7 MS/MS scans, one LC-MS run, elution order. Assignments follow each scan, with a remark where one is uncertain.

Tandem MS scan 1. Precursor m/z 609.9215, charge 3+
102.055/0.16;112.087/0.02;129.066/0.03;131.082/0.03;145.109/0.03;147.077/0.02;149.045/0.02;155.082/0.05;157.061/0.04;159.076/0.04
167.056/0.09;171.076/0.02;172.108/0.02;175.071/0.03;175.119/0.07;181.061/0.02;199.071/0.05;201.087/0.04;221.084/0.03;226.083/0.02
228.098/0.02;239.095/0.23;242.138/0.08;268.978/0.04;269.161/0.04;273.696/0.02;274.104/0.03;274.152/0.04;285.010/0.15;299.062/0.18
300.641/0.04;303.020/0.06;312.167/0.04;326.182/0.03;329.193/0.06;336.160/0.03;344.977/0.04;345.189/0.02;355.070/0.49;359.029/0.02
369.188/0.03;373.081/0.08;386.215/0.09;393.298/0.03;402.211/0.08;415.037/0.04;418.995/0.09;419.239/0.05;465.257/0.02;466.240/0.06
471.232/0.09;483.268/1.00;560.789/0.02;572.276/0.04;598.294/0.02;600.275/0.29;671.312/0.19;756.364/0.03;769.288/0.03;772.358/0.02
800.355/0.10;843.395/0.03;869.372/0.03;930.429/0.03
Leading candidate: [+144.1021]-EAGS[+79.9663]EAESSSADPGPGR 0.99
Peak labels: 175.119 [y1] | 329.193 [y3] | 386.215 [y4] | 483.268 [y5] | 242.138 [y5++] | 598.294 [y6] | 756.364 [y8] | 843.395 [y9] | 930.429 [y10] | 274.152 [b1] | 345.189 [b2] | 402.211 [b3] | 769.288 [b6] | 312.167 [y3-NH3] | 369.188 [y4-NH3] | 466.240 [y5-NH3] | 471.232 [b4-H3PO4] | 600.275 [b5-H3PO4] | 671.312 [b6-H3PO4] | 800.355 [b7-H3PO4] | 129.066 [internal-AG] | 131.082 [internal-SA-CO] | 147.077 [internal-SS-CO] | 155.082 [internal-PG] | 157.061 [internal-SS-H2O] | 159.076 [internal-SA] | 175.071 [internal-SS] | 201.087 [internal-EA] | 274.104 [internal-SAD] | 102.055 [E immonium] | 112.087 [R-NH3 immonium] | 145.109 [whole tag]

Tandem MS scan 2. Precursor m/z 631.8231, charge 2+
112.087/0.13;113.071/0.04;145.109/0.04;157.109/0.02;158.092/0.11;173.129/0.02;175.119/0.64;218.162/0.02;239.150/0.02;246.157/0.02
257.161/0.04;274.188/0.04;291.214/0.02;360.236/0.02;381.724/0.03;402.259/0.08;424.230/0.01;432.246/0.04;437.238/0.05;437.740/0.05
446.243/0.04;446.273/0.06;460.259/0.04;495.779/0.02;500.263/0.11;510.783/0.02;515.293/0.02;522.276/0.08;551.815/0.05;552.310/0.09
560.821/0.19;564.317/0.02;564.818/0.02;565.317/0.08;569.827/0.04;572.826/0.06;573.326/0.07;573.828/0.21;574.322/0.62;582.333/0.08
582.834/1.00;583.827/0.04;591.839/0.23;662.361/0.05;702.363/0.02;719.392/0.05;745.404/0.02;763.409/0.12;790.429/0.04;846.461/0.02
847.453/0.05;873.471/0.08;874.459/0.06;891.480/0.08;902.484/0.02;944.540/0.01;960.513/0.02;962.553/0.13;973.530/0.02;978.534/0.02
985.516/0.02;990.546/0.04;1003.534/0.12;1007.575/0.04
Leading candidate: [+144.1021]-TRTFS[+79.9663]ATVR 0.98
Peak labels: 175.119 [y1] | 274.188 [y2] | 446.273 [y4] | 246.157 [b1] | 402.259 [b2] | 157.109 [y1-H2O] | 158.092 [y1-NH3] | 257.161 [y2-NH3] | 515.293 [y5-H3PO4] | 662.361 [y6-H3PO4] | 763.409 [y7-H3PO4] | 460.259 [y8-H3PO4++] | 719.392 [b5-H3PO4] | 790.429 [b6-H3PO4] | 891.480 [b7-H3PO4] | 446.243 [b7-H3PO4++] | 990.546 [b8-H3PO4] | 495.779 [b8-H3PO4++] | 218.162 [a1] | 582.834 [parent-H3PO4++] | 112.087 [R-NH3 immonium] | 145.109 [whole tag]

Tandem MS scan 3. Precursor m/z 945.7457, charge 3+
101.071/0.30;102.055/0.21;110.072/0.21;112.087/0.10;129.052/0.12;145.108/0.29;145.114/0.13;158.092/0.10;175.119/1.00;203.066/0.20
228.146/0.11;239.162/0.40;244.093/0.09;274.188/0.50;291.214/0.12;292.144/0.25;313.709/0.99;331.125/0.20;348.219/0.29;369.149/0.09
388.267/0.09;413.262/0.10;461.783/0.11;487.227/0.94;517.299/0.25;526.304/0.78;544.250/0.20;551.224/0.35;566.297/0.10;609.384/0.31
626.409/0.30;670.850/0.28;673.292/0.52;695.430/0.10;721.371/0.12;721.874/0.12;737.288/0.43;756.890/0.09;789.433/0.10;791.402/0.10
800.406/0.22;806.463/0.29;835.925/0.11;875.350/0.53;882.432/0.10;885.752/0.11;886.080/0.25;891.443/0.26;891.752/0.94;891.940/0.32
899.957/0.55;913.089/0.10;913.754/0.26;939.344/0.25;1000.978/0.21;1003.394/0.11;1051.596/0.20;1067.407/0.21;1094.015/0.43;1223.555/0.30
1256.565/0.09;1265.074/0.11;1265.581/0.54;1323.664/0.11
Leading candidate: [+144.1021]-M[+15.9949]GSDGESDQASATSSDEVQS[+79.9663]PVRVR 0.99
Peak labels: 175.119 [y1] | 274.188 [y2] | 626.409 [y5] | 313.709 [y5++] | 292.144 [b1] | 551.224 [b4] | 737.288 [b6] | 939.344 [b8] | 1067.407 [b9] | 158.092 [y1-NH3] | 413.262 [y3-NH3] | 609.384 [y5-NH3] | 695.430 [y6-H3PO4] | 348.219 [y6-H3PO4++] | 461.783 [y8-H3PO4++] | 1051.596 [y9-H3PO4] | 526.304 [y9-H3PO4++] | 670.850 [y12-H3PO4++] | 721.371 [y13-H3PO4++] | 756.890 [y14-H3PO4++] | 800.406 [y15-H3PO4++] | 835.925 [y16-H3PO4++] | 899.957 [y17-H3PO4++] | 1000.978 [y19-H3PO4++] | 1094.015 [y21-H3PO4++] | 1223.555 [y24-H3PO4++] | 487.227 [b4-CH4SO] | 544.250 [b5-CH4SO] | 673.292 [b6-CH4SO] | 875.350 [b8-CH4SO] | 913.089 [parent-H3PO4+++] | 203.066 [internal-SD] | 244.093 [internal-DQ] | 331.125 [internal-SDQ] | 101.071 [Q immonium] | 102.055 [E immonium] | 112.087 [R-NH3 immonium] | 145.108 [whole tag] | 721.874 [y13-H3PO4++ isotope]

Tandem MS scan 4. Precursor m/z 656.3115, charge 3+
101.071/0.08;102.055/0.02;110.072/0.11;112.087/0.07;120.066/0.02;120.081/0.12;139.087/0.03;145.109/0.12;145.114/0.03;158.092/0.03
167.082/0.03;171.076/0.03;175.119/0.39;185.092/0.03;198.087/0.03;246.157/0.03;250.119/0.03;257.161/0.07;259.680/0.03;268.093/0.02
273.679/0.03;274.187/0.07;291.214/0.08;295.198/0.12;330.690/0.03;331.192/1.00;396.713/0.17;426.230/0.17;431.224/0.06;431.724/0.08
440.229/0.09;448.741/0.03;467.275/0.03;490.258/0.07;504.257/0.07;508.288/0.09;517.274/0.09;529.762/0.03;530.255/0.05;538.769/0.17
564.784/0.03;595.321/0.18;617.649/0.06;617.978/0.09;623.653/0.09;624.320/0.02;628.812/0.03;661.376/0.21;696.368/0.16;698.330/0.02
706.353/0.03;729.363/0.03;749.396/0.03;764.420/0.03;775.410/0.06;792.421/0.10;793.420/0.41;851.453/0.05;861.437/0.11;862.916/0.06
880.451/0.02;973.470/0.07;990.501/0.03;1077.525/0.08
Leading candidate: [+144.1021]-EK[+144.1021]DMSQS[+79.9663]PTSSFVR 0.98
Peak labels: 175.119 [y1] | 274.187 [y2] | 508.288 [y4] | 595.321 [y5] | 696.368 [y6] | 793.420 [y7] | 273.679 [b2++] | 661.376 [b3] | 331.192 [b3++] | 792.421 [b4] | 396.713 [b4++] | 440.229 [b5++] | 504.257 [b6++] | 158.092 [y1-NH3] | 257.161 [y2-NH3] | 775.410 [y7-H2O] | 431.724 [y8-H3PO4++] | 990.501 [y9-H3PO4] | 1077.525 [y10-H3PO4] | 861.437 [b5-H2O] | 431.224 [b5-H2O++] | 538.769 [b7-H3PO4++] | 246.157 [a1] | 764.420 [a4] | 623.653 [parent-H3PO4+++] | 101.071 [Q immonium] | 102.055 [E immonium] | 112.087 [R-NH3 immonium] | 120.081 [F immonium] | 145.109 [whole tag]

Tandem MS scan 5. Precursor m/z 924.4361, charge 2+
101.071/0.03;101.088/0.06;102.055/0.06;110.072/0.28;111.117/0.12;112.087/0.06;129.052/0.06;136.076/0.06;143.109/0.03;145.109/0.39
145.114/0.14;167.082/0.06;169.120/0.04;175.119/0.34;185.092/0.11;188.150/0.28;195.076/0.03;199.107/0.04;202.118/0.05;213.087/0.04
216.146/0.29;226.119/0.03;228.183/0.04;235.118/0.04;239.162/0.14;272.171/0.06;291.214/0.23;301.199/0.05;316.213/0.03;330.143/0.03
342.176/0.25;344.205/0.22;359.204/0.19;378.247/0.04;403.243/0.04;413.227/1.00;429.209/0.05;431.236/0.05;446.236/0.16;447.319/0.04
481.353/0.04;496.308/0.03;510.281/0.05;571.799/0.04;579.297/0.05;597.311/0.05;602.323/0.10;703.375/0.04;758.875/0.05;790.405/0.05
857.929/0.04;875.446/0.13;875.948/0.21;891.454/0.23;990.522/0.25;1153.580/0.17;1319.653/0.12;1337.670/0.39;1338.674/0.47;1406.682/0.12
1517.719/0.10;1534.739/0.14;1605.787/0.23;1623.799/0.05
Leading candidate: [+144.1021]-AQS[+79.9663]PSYVTSTGVSPSR 0.95
Peak labels: 175.119 [y1] | 359.204 [y3] | 446.236 [y4] | 602.323 [y6] | 703.375 [y7] | 790.405 [y8] | 891.454 [y9] | 990.522 [y10] | 1153.580 [y11] | 1337.670 [y13] | 216.146 [b1] | 344.205 [b2] | 342.176 [y3-NH3] | 429.209 [y4-NH3] | 1319.653 [y13-H2O] | 1406.682 [y14-H3PO4] | 1534.739 [y15-H3PO4] | 413.227 [b3-H3PO4] | 510.281 [b4-H3PO4] | 597.311 [b5-H3PO4] | 188.150 [a1] | 316.213 [a2] | 875.446 [parent-H3PO4++] | 167.082 [internal-PS-H2O] | 185.092 [internal-PS] | 101.071 [Q immonium] | 112.087 [R-NH3 immonium] | 136.076 [Y immonium] | 145.109 [whole tag] | 875.948 [parent-H3PO4++ isotope] | 1338.674 [y13 isotope]

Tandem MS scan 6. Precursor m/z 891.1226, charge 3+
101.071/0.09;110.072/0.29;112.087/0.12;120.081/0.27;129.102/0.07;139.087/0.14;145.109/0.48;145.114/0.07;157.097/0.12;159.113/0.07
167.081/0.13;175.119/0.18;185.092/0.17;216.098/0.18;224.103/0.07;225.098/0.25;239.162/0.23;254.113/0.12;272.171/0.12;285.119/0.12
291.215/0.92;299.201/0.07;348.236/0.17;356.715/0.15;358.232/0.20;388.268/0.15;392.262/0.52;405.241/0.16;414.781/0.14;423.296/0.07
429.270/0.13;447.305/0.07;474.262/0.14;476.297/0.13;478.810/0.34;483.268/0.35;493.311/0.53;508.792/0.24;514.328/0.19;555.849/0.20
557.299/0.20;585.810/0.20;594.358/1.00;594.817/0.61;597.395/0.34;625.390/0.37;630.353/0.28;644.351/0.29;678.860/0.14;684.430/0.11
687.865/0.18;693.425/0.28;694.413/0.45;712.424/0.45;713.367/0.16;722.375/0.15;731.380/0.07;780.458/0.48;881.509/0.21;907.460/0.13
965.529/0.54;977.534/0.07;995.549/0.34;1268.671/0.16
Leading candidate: [+144.1021]-GRAPVSPSS[+79.9663]PSGVSSVNTSVTTTK[+144.1021] 0.80; alternatively [+144.1021]-GRAPVSPS[+79.9663]SPSGVSSVNTSVTTTK[+144.1021] 0.15
The site of the modification is ambiguous.
Peak labels, taking the likeliest candidate: 291.215 [y1] | 392.262 [y2] | 493.311 [y3] | 594.358 [y4] | 693.425 [y5] | 780.458 [y6] | 881.509 [y7] | 995.549 [y8] | 1268.671 [y11] | 358.232 [b2] | 429.270 [b3] | 625.390 [b5] | 712.424 [b6] | 356.715 [b6++] | 405.241 [b7++] | 977.534 [y8-H2O] | 694.413 [b6-H2O] | 965.529 [b9-H3PO4] | 483.268 [b9-H3PO4++] | 597.395 [a5] | 684.430 [a6] | 129.102 [internal-GV-CO] | 157.097 [internal-GV] | 167.081 [internal-SP-H2O] | 185.092 [internal-SP] | 216.098 [internal-NT] | 112.087 [R-NH3 immonium] | 145.109 [whole tag]

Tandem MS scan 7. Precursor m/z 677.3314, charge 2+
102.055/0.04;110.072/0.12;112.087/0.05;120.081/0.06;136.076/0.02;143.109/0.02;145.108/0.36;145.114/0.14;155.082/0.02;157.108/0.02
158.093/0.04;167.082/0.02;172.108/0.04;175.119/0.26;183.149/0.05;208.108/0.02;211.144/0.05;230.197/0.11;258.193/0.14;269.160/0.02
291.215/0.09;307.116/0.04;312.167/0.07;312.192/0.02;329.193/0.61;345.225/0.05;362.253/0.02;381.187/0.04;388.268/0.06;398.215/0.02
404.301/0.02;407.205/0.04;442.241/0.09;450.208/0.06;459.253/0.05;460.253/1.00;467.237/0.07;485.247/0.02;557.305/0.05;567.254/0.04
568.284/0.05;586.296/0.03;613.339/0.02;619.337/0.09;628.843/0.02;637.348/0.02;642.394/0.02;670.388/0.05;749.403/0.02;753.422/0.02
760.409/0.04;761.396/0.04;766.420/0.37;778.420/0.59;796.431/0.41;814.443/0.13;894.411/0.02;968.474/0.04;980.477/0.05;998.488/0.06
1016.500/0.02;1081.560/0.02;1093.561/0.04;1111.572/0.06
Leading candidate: [+144.1021]-ISDPLTSS[+79.9663]PGR 0.90; alternatively [+144.1021]-ISDPLTS[+79.9663]SPGR 0.05
The site of the modification is ambiguous.
Peak labels, taking the likeliest candidate: 175.119 [y1] | 329.193 [y3] | 894.411 [y8] | 258.193 [b1] | 345.225 [b2] | 460.253 [b3] | 557.305 [b4] | 670.388 [b5] | 157.108 [y1-H2O] | 158.093 [y1-NH3] | 312.167 [y3-NH3] | 398.215 [y4-H3PO4] | 485.247 [y5-H3PO4] | 586.296 [y6-H3PO4] | 796.431 [y8-H3PO4] | 998.488 [y10-H3PO4] | 442.241 [b3-H2O] | 753.422 [b6-H2O] | 1081.560 [b10-H3PO4] | 230.197 [a1] | 642.394 [a5] | 155.082 [internal-PG] | 183.149 [internal-PL-CO] | 211.144 [internal-PL] | 312.192 [internal-PLT] | 112.087 [R-NH3 immonium] | 145.108 [whole tag]

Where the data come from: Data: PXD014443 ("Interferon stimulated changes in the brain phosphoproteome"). Material from Mus musculus was analysed. Urea/thiourea lysis, reduction/alkylation, trypsin digestion, 4-plex iTRAQ labelling, phosphopeptide enrichment into single, multi and non-phosphorylated pools, offline HILIC fractionation (10 fractions), DDA on Q Exactive Plus. Conditions of this sample: material: primary astrocytes; extract: singly phosphorylated peptides; fraction: 2. The proteins underwent trypsin digestion.